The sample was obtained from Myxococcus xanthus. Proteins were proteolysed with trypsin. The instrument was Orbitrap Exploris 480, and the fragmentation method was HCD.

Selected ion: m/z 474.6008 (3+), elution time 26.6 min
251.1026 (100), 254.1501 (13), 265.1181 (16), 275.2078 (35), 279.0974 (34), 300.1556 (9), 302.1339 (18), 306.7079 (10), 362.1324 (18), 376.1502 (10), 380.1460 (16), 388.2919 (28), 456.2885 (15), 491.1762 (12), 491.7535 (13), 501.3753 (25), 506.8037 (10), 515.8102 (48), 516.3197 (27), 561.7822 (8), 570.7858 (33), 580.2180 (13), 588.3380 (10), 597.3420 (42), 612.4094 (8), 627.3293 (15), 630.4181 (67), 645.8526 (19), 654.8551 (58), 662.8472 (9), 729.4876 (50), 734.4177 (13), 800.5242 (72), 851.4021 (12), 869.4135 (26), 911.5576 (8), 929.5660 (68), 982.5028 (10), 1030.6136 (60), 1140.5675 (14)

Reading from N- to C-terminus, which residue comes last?
That is lysine (K).

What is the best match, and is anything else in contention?
IDYTEAVEILKK
Reliability: confident

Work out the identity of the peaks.
251.1026 [int DY-CO]; 265.1181 [int YT]; 275.2078 [y2]; 279.0974 [int DY]; 300.1556 [int EAV]; 302.1339 [int TEA]; 306.7079 [y5-H2O(2+)]; 362.1324 [int DYT-H2O]; 380.1460 [int DYT]; 388.2919 [y3]; 501.3753 [y4]; 506.8037 [y9-H2O(2+)]; 515.8102 [y9(2+)]; 588.3380 [y10-H2O(2+)]; 597.3420 [y10(2+)]; 612.4094 [y5-H2O]; 630.4181 [y5]; 645.8526 [y11-H2O(2+)]; 654.8551 [y11(2+)]; 729.4876 [y6]; 800.5242 [y7]; 911.5576 [y8-H2O]; 929.5660 [y8]; 1030.6136 [y9]

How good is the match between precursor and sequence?
The expected m/z is 474.6011, making the error -0.5 ppm.

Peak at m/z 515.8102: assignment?
The ion y9(2+) gives the peak at m/z 515.8102; it corresponds to the last 9 residues (TEAVEILKK), charge 2+.